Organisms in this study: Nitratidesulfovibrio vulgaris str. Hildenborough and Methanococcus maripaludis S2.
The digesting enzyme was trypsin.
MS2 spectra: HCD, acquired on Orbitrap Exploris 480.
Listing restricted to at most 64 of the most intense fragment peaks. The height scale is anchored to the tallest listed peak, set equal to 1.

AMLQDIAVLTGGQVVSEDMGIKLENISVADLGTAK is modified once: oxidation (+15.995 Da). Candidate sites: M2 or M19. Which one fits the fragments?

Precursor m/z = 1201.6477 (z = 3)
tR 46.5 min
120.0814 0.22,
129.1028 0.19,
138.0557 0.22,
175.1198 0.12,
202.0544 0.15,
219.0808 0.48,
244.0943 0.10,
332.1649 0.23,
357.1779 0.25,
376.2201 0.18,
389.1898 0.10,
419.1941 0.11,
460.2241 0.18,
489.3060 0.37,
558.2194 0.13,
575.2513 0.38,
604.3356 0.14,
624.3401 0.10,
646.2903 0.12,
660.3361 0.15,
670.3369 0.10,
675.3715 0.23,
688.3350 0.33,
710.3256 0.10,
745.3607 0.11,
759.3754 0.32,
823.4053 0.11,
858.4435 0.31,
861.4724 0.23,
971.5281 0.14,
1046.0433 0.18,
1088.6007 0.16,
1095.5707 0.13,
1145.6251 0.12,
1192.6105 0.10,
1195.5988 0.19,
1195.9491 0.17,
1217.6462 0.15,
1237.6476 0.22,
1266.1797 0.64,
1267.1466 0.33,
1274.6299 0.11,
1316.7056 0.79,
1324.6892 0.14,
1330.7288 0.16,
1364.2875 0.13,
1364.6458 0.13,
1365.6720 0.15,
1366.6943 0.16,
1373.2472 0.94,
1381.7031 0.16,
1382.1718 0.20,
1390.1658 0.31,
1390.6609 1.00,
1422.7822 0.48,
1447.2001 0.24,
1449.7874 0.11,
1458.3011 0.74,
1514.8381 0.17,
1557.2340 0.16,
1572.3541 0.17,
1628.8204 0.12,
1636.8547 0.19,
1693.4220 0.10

The site is M2: AM(+15.99)LQDIAVLTGGQVVSEDMGIKLENISVADLGTAK. The assignment to M2 agrees with y26(2+) at 1316.7056, y27(2+) at 1373.2472 and y29(2+) at 1458.3011, while the assignment to M19 does not.

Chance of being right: 90%
Labelled peaks: 376.2201 y4; 489.3060 y5; 604.3356 y6; 675.3715 y7; 861.4724 y9; 1088.6007 y11; 1217.6462 y12; 1330.7288 y13; 1046.0433 y20(2+); 1095.5707 y21(2+); 1237.6476 y24(2+); 1266.1797 y25(2+); 1316.7056 y26(2+); 1373.2472 y27(2+); 1422.7822 y28(2+); 1458.3011 y29(2+); 1514.8381 y30(2+); 1572.3541 y31(2+); 219.0808 b2; 332.1649 b3; 460.2241 b4; 575.2513 b5; 688.3350 b6; 759.3754 b7; 858.4435 b8; 971.5281 b9; 129.1028 y1-H2O; 1449.7874 y29-NH3(2+); 558.2194 b5-NH3; 624.3401 b6-CH4SO; 670.3369 b6-H2O; 1195.9491 precursor-NH3(3+); 244.0943 int. QD; 357.1779 int. LQD; 389.1898 int. M(+15.99)LQ